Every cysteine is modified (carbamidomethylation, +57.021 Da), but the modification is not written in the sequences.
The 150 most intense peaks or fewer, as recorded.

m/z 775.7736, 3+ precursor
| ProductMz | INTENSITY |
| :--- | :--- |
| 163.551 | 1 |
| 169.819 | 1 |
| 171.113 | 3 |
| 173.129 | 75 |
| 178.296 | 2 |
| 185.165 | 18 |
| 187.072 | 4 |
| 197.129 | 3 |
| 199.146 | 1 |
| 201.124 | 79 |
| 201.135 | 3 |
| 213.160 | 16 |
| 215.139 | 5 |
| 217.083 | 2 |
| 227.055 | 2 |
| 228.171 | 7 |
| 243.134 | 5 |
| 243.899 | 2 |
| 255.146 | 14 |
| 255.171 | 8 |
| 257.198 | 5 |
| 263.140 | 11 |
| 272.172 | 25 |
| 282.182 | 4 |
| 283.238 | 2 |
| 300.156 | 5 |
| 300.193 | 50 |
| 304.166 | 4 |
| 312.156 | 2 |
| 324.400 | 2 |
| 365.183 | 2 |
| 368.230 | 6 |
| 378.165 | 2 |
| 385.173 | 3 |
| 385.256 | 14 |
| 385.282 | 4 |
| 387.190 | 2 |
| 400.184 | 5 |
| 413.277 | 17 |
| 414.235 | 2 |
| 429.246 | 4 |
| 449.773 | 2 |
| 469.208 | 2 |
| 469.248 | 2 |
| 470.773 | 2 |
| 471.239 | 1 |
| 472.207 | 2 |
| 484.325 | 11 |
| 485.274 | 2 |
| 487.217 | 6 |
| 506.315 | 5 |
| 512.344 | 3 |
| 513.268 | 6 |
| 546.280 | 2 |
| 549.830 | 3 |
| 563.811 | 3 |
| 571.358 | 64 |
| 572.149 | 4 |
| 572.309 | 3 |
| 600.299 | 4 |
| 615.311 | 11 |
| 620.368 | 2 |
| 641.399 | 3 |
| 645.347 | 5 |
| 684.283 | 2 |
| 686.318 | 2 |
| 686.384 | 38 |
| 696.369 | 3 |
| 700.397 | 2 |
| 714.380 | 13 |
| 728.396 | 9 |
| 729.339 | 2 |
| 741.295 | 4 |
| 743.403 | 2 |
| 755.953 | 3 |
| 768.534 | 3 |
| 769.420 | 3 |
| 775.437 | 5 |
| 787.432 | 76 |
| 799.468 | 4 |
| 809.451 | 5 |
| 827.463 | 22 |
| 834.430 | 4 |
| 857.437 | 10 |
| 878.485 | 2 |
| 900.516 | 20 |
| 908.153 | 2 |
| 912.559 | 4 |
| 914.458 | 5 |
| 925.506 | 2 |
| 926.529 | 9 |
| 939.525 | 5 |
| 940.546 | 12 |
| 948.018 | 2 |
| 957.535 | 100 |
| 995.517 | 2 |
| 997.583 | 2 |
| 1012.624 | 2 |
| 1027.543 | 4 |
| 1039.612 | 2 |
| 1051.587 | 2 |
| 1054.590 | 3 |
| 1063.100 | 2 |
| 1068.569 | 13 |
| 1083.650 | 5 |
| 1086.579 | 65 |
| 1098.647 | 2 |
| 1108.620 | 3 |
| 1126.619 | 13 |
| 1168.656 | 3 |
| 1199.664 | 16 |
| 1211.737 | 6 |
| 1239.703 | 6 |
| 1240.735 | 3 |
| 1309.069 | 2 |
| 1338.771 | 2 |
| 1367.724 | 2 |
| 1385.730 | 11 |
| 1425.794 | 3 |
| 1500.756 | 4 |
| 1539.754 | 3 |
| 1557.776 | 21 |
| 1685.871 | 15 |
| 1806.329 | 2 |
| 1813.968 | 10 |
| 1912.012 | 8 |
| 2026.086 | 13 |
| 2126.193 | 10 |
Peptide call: SLVIVKKGDGEIEGLTDSVLPR - confident
PTMs: none | Elemental formula: C102H177N27O34 | Calculated monoisotopic mass: 2324.2951 Da | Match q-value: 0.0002 | From protein: Small ribosomal subunit protein eS6 (rps-6, Q9NEN6) | Observed mass: 2324.299 Da | Order taken from the database: S1-L2, G10-E11, P21-R22
Annotation: 171.113 is GL internal, 173.129 is a2, 185.165 is LV-28 internal, 187.072 is GE internal, 197.129 is LT-18 internal, 201.124 is b2, 213.160 is LV internal, 215.139 is LT internal, 217.083 is TD internal, 228.171 is VK internal, 243.134 is EI internal, 255.146 is y2-17, 257.198 is KK internal, 272.172 is y2, 282.182 is b3-18, 300.156 is GEI internal, 300.193 is b3, 368.230 is y3-17, 385.256 is y3, 385.282 is a4, 387.190 is GLTD internal, 413.277 is b4, 429.246 is KKGD internal, 484.325 is y4, 512.344 is b5, 571.358 is y5, 620.368 is b12^2, 686.384 is y6, 768.534 is b7, 769.420 is y7-18, 787.432 is y7, 834.430 is y16-18^2, 900.516 is y8, 939.525 is y9-18, 948.018 is y18-18^2, 957.535 is y9, 1054.590 is y20-17^2, 1063.100 is y20^2, 1068.569 is y10-18, 1086.579 is y10, 1199.664 is y11, 1367.724 is y13-18, 1385.730 is y13, 1425.794 is b14, 1500.756 is y14, 1539.754 is y15-18, 1557.776 is y15, 1685.871 is y16, 1813.968 is y17

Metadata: The sample was sourced from Caenorhabditis elegans. Experimental condition: strain: syp-4::ha(ie29); gfp::cosa-1(meIs8); genotype: HA-tagged SYP-4, GFP-tagged COSA-1; material: meiotic nuclei from germline; time: young adult (48 hours after L1); medium: peptone-enriched nematode growth medium with E. coli OP50; treatment: bait: anti-HA antibody (SYP-4::HA); extract: anti-HA immunoprecipitation, in-gel digestion. Digestion enzyme: chymotrypsin.